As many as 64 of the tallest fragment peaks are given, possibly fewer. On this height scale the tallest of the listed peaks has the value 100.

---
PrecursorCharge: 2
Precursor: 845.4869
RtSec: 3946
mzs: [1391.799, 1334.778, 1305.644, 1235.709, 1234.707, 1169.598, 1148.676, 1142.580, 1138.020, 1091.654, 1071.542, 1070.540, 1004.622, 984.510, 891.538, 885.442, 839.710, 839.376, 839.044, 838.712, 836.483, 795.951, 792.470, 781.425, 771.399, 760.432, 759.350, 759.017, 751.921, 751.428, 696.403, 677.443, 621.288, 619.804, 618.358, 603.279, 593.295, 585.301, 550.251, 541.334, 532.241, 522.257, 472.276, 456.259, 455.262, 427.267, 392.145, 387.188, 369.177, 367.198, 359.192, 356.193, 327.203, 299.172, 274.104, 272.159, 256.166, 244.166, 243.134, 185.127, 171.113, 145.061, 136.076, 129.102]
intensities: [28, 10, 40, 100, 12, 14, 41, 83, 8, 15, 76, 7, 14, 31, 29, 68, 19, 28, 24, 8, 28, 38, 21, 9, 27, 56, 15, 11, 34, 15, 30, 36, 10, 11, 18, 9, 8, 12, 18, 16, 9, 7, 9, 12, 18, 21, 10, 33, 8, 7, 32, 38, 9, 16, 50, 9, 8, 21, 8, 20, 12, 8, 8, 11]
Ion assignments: SG internal (145.061), b2 (171.113), y1 (185.127), b3 (299.172), b4 (356.193), a5 (427.267), b5 (455.262), y5 (541.334), y12 2+ (618.358), y6 (677.443), y14 2+ (696.403), y15-H2O 2+ (751.428), y15-NH3 2+ (751.921), y15 2+ (760.432), b9-H2O (781.425), y7 (792.470), y16 2+ (795.951), prec-H2O 2+ (836.483), y8 (891.538), y9 (1004.622), y10 (1091.654), y11 (1148.676), y12 (1235.709), y13 (1334.778), y14 (1391.799)
Leading candidate: VAQGVSGSIVDK[+8.0142]GSVLR[+10.0083]
Conf.: near certain
Alternative assignments: none
Modifications: a heavy SILAC label on K12 and a heavy SILAC label on R17 | Chemical formula: C59[13C]12H126N16[15N]6O24 | Error: +3.1 ppm | Protein match: Inosine-5'-monophosphate dehydrogenase (ras, Q07152) | Location: 462-478 | Organism: Drosophila melanogaster | Measured neutral mass: 1688.959 Da

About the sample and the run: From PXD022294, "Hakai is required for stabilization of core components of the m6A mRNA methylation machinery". The sample was prepared from Drosophila melanogaster. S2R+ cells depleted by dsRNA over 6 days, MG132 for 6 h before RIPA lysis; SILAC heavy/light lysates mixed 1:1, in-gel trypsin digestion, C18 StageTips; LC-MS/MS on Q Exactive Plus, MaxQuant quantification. The sample: strain: S2R+; material: cells; silac mix: Hakai knockdown (heavy) vs lacZ control knockdown (light), forward. Proteins were cut into peptides with trypsin. Instrument = Q Exactive Plus; fragmentation = HCD.